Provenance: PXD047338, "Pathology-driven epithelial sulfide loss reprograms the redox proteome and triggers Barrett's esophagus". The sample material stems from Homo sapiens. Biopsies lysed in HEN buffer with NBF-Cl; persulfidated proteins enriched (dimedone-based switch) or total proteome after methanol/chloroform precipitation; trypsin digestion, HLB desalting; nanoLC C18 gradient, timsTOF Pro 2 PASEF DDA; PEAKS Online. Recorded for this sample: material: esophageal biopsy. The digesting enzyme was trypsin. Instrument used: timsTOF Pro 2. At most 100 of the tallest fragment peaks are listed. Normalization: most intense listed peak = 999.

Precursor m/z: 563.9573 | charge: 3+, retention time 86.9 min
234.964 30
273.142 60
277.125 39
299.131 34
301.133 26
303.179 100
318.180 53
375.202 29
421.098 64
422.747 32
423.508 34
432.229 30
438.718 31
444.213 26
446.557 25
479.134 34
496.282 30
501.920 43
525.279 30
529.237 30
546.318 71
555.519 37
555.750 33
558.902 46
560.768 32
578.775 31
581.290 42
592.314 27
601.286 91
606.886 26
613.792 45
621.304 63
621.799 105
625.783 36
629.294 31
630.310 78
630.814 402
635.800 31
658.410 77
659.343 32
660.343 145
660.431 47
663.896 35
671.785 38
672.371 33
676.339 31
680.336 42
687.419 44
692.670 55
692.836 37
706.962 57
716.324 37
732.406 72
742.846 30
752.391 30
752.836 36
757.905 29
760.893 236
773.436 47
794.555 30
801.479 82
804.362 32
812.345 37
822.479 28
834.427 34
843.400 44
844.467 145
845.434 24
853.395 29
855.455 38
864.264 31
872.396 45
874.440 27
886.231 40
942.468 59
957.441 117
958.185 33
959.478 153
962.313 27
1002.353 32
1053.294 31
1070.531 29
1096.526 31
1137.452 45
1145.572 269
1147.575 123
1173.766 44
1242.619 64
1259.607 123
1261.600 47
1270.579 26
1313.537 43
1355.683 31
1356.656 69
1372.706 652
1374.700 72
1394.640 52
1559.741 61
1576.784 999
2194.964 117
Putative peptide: LGFINWDAINKDQR
P(correct): 99%
Explained intensity: 44%
Fragment ions: y2 at 303.179 | y5 at 660.343 | y6 at 773.436 | y7 at 844.467 | y8 at 959.478 | y9 at 1145.572 | y10 at 1259.607 | y10++ at 630.310 | y11 at 1372.706 | y13 at 1576.784 | b3 at 318.180 | y8-NH3 at 942.468 | y10-H2O++ at 621.304 | y10-NH3++ at 621.799 | y11-NH3 at 1355.683 | y13-NH3 at 1559.741 | precursor++ at 845.434 | internal FIN at 375.202 | internal INWD at 529.237